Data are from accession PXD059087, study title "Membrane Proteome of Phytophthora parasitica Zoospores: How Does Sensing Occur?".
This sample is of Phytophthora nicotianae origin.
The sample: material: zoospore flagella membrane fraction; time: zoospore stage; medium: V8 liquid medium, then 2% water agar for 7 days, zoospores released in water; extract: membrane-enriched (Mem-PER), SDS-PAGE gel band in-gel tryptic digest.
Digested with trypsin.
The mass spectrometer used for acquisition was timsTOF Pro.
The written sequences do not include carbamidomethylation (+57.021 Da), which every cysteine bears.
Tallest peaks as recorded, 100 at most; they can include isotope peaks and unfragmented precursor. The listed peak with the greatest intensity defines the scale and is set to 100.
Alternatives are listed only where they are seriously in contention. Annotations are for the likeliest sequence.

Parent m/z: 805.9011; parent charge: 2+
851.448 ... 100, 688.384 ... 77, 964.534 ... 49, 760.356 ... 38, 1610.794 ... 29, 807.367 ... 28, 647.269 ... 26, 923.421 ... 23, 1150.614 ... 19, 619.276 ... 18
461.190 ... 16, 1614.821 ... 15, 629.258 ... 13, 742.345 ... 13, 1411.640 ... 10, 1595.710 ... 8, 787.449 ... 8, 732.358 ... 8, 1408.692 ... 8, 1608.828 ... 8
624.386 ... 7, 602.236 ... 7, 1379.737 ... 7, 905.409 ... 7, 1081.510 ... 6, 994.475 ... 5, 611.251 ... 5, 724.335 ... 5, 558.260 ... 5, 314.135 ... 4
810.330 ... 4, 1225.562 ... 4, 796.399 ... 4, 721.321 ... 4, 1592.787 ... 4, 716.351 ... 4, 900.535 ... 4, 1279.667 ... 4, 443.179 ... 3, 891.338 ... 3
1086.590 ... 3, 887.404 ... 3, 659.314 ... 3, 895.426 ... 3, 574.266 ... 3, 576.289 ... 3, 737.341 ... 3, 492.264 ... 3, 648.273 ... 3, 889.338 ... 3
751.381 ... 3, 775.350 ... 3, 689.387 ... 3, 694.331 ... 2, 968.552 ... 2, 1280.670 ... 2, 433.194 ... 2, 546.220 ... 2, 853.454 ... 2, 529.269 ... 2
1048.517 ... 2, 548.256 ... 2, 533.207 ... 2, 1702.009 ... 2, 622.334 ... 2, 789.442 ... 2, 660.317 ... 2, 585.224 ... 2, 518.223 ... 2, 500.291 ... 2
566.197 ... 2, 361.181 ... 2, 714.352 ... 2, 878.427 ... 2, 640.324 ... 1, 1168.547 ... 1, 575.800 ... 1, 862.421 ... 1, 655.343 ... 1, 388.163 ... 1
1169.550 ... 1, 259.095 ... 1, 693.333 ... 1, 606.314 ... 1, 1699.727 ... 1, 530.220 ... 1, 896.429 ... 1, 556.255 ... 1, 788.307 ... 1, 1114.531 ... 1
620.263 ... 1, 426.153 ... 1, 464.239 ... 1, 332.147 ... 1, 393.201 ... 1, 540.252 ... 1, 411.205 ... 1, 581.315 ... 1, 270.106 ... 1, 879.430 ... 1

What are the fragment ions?
ion	m/z
int EE	259.095
b3-18	314.135
b3	332.147
a4	433.194
b4-18	443.179
b4	461.190
y4	492.264
int TEEW	546.220
int EEWI	558.260
a5	619.276
y6-64	624.386
b5-18	629.258
b5	647.269
b5 M+1	648.273
y6	688.384
y6 M+1	689.387
a6	732.358
b6-18	742.345
b6	760.356
y7-64	787.449
y7	851.448
a7	895.426
a7 M+1	896.429
y8-64	900.535
b7-18	905.409
b7	923.421
y8	964.534
y9	1150.614
y10	1279.667
y10 M+1	1280.670
y11	1408.692
prec	1610.794

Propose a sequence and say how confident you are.
1) TTEEWIYPVVM[Oxidation]AR - 0.99

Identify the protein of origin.
Annexin (L916_18108, W2I5D1), residues 213 to 225 (shared; other genes: 5).

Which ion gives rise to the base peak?
Ion y7 is the peak at m/z 851.448: the last 7 residues (YPVVMAR), charge 1+.

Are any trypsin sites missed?
No, none.

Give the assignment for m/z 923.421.
m/z 923.421 is identified as b7, representing the first 7 residues (TTEEWIY), charge 1+.